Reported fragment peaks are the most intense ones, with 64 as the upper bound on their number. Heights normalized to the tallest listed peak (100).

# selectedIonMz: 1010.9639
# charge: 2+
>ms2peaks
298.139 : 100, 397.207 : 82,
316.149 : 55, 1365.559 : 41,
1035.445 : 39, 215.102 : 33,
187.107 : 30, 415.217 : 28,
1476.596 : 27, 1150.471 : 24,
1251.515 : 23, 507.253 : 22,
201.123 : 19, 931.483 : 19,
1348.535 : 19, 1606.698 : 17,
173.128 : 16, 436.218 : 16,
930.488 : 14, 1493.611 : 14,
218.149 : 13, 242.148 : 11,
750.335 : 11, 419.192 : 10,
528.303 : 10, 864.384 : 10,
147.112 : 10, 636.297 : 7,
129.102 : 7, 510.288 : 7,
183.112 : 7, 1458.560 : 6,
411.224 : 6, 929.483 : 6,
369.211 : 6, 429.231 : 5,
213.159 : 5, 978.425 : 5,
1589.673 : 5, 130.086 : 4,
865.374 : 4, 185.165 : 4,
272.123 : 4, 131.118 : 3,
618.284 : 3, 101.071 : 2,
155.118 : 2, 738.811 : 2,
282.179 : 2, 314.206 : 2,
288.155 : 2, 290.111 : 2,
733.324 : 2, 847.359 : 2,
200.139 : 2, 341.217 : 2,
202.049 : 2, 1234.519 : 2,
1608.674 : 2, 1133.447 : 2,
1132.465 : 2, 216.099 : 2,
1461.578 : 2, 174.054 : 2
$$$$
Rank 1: DVTVLQNTDGNNNEAW[Dioxidation]AK
Assignment confidence: 0.90
Mods: dioxidation on W16; Calculated monoisotopic mass: 2019.9134 Da; Precursor mass error: -0.1 ppm; Explained intensity: 87%; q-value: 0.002; Protein match: Lactotransferrin (LTF, P02788); Protein positions: 566-583; Taxon: Homo sapiens; Precursor neutral mass: 2019.913 Da; Order not shown by the fragments: D1-V2
Peak labels:
* 298.14 = b3-H2O
* 397.21 = b4-H2O
* 316.15 = b3
* 1365.56 = y12
* 1035.45 = y9
* 215.10 = b2
* 187.11 = a2
* 415.22 = b4
* 1476.60 = y13-NH3
* 1150.47 = y10
* 1251.52 = y11
* 507.25 = y4
* 201.12 = y2-NH3
* 1348.54 = y12-NH3
* 1606.70 = y14
* 436.22 = y3
* 1493.61 = y13
* 218.15 = y2
* 242.15 = int(LQ)
* 750.34 = y6
* 419.19 = y3-NH3
* 528.30 = b5
* 864.38 = y7
* 147.11 = y1
* 636.30 = y5
* 129.10 = y1-H2O
* 510.29 = b5-H2O
* 213.16 = int(VL)
* 978.43 = y8
* 1589.67 = y14-NH3
* 130.09 = y1-NH3
* 185.17 = int(VL-CO)
* 618.28 = y5-H2O
* 101.07 = imm. Q
* 314.21 = int(TVL)
* 288.16 = a3
* 290.11 = int(AW[Dioxidation])
* 847.36 = y7-NH3
* 200.14 = y2-H2O
* 341.22 = int(VLQ)
* 1133.45 = y10-NH3
* 1132.47 = y10-H2O
* 216.10 = int(NT)

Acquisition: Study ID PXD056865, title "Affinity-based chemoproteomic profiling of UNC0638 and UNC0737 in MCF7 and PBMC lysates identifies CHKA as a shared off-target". Derived from Homo sapiens. Experimental condition: strain: peripheral blood mononuclear cells; material: whole cell lysate; extract: affinity pull-down on immobilised UNC0965 (biotinylated UNC0638). Digestion enzyme: trypsin. MS instrument: Q Exactive. Fragment m/z values are singly charged equivalents where a charge could be assigned, and as recorded otherwise.